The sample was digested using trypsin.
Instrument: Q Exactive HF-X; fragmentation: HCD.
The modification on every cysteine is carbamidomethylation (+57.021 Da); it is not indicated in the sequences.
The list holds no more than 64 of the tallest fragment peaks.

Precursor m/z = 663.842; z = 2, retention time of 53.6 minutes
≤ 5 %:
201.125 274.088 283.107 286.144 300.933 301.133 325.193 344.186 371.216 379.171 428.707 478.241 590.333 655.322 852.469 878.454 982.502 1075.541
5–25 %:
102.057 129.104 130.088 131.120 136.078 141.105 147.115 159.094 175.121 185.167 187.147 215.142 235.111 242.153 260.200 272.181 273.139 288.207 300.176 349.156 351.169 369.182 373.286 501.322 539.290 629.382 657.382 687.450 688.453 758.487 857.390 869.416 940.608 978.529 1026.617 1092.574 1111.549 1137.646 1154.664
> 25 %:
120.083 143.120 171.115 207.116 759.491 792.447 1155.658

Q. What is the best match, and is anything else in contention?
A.
#1 SFNWYQNVIR (firm, 99%)

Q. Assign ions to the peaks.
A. 120.083 is immonium F, 136.078 is immonium Y, 159.094 is immonium W, 175.121 is y1, 207.116 is a2, 235.111 is b2, 288.207 is y2, 349.156 is b3, 501.322 is y4, 629.382 is y5, 792.447 is y6, 978.529 is y7, 1075.541 is y8-NH3, 1092.574 is y8

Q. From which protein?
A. 6-phospho-beta-glucosidase (CKN69_04130, A0A7Z8D2D8, Carnobacterium divergens), residues 459 to 468 (other genes whose proteins hold it: 1).

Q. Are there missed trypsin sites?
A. None.